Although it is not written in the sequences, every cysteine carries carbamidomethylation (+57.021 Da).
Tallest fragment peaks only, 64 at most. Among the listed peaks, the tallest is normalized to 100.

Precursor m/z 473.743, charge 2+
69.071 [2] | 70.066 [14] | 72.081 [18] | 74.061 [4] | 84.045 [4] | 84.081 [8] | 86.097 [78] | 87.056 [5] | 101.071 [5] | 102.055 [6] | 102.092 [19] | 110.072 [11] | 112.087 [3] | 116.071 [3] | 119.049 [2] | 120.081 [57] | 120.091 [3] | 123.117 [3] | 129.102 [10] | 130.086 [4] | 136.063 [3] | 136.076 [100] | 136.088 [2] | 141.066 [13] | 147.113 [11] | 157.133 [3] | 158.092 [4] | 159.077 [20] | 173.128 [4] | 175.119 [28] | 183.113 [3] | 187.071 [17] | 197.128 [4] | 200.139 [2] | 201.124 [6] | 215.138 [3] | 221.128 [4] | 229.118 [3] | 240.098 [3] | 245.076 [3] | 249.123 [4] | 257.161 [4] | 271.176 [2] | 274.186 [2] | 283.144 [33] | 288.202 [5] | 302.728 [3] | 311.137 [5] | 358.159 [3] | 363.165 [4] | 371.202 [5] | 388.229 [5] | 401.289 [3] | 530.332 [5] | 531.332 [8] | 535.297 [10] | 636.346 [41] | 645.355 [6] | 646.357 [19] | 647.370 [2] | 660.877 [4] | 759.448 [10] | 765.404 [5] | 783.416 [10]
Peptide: YFTFNVR (prob. 99%)
Molecular formula: C46H63N11O11 | Matched intensity: 51% | Cleavages seen: 6 of 6 | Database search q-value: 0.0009 | Protein: Calponin-homology (CH) domain-containing protein (fln-1, U4PR92) | Protein positions: 1402-1408 | Neutral mass: 945.471 Da | Stretches of unproven order: none
Matched peaks: y1 (175.119), y2 (274.186), y3 (388.229), y4 (535.297), y5 (636.346), y6 (783.416), b2 (311.137), y1-17 (158.092), y2-17 (257.161), y3-17 (371.202), y6-18 (765.404), a2 (283.144), FT-28 internal (221.128), FT internal (249.123), TFN internal (363.165), imm(V) (72.081), imm(T) (74.061), imm(N) (87.056), imm(R-17) (112.087), imm(F) (120.081), imm(Y) (136.076)

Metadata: Organisms in this study: Caenorhabditis elegans and Homo sapiens. Proteolytic enzyme: trypsin. The instrument in this experiment was Q Exactive HF; ions were fragmented by HCD.